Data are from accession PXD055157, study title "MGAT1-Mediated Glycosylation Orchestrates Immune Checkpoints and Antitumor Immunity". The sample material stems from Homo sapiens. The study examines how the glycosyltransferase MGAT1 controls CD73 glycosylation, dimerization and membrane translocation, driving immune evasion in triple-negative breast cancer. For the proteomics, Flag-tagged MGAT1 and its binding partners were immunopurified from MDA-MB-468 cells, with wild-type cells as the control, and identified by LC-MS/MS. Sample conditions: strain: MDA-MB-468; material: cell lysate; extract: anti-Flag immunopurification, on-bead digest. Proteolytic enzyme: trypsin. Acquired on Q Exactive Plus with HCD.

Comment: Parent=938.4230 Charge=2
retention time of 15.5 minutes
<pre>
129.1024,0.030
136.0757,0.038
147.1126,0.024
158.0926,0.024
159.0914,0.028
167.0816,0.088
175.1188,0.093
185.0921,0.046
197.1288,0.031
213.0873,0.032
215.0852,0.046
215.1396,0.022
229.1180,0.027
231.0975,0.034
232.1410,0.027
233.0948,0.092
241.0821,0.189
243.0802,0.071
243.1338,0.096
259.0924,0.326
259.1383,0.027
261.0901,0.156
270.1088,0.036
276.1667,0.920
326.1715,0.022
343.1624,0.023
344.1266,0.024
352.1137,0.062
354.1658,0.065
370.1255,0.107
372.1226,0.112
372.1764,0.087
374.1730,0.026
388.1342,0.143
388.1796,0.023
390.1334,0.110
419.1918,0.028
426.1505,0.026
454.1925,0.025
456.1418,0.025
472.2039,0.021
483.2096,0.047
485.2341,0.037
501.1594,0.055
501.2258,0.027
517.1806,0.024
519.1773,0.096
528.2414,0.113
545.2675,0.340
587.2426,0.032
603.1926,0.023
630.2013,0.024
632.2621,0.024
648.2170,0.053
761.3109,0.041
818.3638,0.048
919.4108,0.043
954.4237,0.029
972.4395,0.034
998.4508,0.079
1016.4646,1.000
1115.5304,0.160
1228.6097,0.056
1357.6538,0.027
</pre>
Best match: EMEEELVPTGSEPGDTR, 99%
Modified residues: none
Elemental formula: C76H122N20O33S
Calculated mass: 1874.8204 Da
Explained intensity: 83%
Cleavages seen: 11 of 16
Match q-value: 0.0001
Protein: 182 kDa tankyrase-1-binding protein (TNKS1BP1, Q9C0C2)
Location: 19-35
Order not shown by the fragments: E1-M2, G10-E12, P13-D15
Labelled peaks:
| m/z | ion |
|---|---|
| 175.12 | y1 |
| 276.17 | y2 |
| 545.27 | y5 |
| 818.36 | y8 |
| 919.41 | y9 |
| 1016.46 | y10 |
| 1115.53 | y11 |
| 1228.61 | y12 |
| 1357.65 | y13 |
| 261.09 | b2 |
| 390.13 | b3 |
| 519.18 | b4 |
| 648.22 | b5 |
| 158.09 | y1-NH3 |
| 259.14 | y2-NH3 |
| 528.24 | y5-NH3 |
| 998.45 | y10-H2O |
| 243.08 | b2-H2O |
| 372.12 | b3-H2O |
| 501.16 | b4-H2O |
| 630.20 | b5-H2O |
| 233.09 | a2 |
| 197.13 | int. VP |
| 215.14 | int. EL-CO |
| 231.10 | int. EE-CO |
| 241.08 | int. EE-H2O |
| 243.13 | int. EL |
| 259.09 | int. EE |
| 270.11 | int. PGD |
| 343.16 | int. PTGS |
| 354.17 | int. EEL-H2O |
| 370.13 | int. EEE-H2O |
| 372.18 | int. EEL |
| 388.13 | int. EEE |
| 472.20 | int. PTGSE |